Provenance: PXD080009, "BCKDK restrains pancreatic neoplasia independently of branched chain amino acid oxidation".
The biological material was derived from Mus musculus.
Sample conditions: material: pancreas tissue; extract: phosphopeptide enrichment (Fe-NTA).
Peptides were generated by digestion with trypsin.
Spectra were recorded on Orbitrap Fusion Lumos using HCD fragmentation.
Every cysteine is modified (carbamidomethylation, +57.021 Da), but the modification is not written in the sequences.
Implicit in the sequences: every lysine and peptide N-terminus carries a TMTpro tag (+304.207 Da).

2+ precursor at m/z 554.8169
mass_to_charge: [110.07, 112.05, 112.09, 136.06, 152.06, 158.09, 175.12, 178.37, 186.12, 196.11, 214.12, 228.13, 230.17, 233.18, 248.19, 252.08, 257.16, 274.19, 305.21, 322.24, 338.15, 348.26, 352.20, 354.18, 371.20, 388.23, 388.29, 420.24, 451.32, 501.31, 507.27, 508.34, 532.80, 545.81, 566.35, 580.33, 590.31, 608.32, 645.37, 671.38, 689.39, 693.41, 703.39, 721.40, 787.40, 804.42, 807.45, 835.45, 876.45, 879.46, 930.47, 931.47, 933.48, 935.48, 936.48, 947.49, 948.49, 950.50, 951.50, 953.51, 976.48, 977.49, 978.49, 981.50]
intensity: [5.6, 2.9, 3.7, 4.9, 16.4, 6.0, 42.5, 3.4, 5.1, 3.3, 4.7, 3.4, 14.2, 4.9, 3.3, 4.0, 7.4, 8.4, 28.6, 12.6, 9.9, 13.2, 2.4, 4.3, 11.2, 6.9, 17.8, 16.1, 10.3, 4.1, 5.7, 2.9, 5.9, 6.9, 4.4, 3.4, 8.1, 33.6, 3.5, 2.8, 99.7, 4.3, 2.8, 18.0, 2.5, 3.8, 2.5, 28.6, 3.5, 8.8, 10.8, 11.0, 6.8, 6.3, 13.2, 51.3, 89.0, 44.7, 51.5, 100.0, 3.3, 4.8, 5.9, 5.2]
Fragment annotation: 175.12: y1; 274.19: y2; 388.23: y3; 501.31: y4; 689.39: y6; 420.24: b1; 507.27: b2; 608.32: b3; 721.40: b4; 835.45: b5; 158.09: y1-NH3; 257.16: y2-NH3; 371.20: y3-NH3; 671.38: y6-H2O; 590.31: b3-H2O; 703.39: b4-H2O; 580.33: a3; 693.41: a4; 807.45: a5; 545.81: p-H2O++; 112.09: immonium R-NH3; 305.21: tag ion
Candidate: DSTINVR
Probability: 0.99
Elemental formula: C40[13C]7H82N12[15N]2O16; Precursor mass error: -1.5 ppm; Cleavages seen: 6 of 6; Protein match: Pancreatic secretory granule membrane major glycoprotein GP2 (Gp2, Q9D733); Measured neutral mass: 1107.619 Da; Residues whose order the peaks leave open: none